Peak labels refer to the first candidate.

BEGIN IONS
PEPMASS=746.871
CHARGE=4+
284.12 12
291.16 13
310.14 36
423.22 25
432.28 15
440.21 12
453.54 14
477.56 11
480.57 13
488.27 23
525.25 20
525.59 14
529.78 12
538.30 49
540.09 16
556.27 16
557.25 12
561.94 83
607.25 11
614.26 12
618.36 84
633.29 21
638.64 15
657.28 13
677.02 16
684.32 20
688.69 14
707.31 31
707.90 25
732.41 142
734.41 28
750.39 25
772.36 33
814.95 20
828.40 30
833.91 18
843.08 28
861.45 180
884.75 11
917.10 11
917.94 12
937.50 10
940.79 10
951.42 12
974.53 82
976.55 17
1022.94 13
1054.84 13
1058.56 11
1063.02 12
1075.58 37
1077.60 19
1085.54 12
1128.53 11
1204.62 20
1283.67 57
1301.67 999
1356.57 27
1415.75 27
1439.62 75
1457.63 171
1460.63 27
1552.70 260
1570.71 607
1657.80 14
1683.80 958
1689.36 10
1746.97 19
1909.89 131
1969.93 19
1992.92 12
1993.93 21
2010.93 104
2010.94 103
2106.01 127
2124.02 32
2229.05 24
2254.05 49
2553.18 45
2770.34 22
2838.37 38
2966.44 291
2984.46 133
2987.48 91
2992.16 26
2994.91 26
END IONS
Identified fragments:
| m/z | ion |
|---|---|
| 432.28 | y3 +K[hydroxyisobutyryl]AK |
| 618.36 | y4 +W |
| 732.41 | y5 +N |
| 861.45 | y6 +E |
| 974.53 | y7 +L |
| 1075.58 | y8 +T |
| 538.30 | y8++ |
| 1204.62 | y9 +E |
| 1301.67 | y10 +P |
| 814.95 | y13++ +TLL |
| 557.25 | b9++ |
| 614.26 | b11++ +GG |
| 1356.57 | b12 +E |
| 1457.63 | b13 +T |
| 1570.71 | b14 +L |
| 1683.80 | b15 +L |
| 561.94 | b15+++ |
| 1909.89 | b17 +PE |
| 2010.93 | b18 +T |
| 2124.02 | b19 +L |
| 2553.18 | b22 +ENW |
| 2838.37 | b24 +K[hydroxyisobutyryl]A |
| 1058.56 | y8-NH3 |
| 529.78 | y8-NH3++ |
| 1283.67 | y10-H2O |
| 1439.62 | b13-H2O |
| 1552.70 | b14-H2O |
| 1992.92 | b18-H2O |
| 2106.01 | b19-H2O |
| 2984.46 | precursor |
| 684.32 | PETLEN internal |
| 1993.93 | b18-H2O iso1 |
What it could be:
  FPHLHSC[Carbamidomethyl]FSGGETLLPETLENWK[hydroxyisobutyryl]AK - good, 90%
Modifications: carbamidomethylation on C7 and hydroxyisobutyrylation on K23; Monoisotopic mass: 2983.4538 Da; Bond coverage: 14 of 24; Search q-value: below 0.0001; From protein: Acyl-coenzyme A synthetase ACSM2, mitochondrial (Acsm2, Q8K0L3); Residues: 329-353; Taxon: Mus musculus; Precursor neutral mass: 2983.455 Da

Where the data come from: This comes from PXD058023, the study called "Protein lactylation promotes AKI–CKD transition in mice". Sample from Mus musculus. The proteins were cleaved with trypsin. Run on timsTOF Pro. Fragments with a clear isotope pattern were recalculated as singly charged ions.